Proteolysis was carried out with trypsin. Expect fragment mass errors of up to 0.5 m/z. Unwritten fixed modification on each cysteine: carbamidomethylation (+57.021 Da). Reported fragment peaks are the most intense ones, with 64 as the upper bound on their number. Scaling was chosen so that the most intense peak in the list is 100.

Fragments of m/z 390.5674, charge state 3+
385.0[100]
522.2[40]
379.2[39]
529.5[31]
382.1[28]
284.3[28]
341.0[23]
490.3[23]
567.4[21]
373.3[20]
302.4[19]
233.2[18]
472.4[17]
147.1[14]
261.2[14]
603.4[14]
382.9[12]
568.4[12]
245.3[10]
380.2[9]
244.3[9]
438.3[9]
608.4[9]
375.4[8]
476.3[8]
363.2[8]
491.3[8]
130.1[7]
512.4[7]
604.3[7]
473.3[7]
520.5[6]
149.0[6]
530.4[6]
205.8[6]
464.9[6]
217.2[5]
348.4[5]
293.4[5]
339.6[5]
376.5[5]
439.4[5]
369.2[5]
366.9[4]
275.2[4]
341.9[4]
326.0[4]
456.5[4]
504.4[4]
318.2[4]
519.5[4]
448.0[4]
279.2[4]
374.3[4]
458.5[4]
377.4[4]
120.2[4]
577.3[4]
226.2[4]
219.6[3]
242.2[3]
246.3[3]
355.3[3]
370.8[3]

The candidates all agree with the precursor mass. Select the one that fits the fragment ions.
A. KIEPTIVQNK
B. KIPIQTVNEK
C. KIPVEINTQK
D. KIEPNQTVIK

The answer is C. In terms of matched b and y ions, the counts are 8 for A, 8 for B, 18 for C and 6 for D.

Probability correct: 99%
Annotation:
mz,ion
284.3,b_5++
341.0,b_6++
490.3,y_4
567.4,b_5
302.4,y_5++
147.1,y_1
603.4,y_5
438.3,b_4
491.3,y_4 isotope
130.1,y_1-NH3
604.3,y_5 isotope
242.2,b_2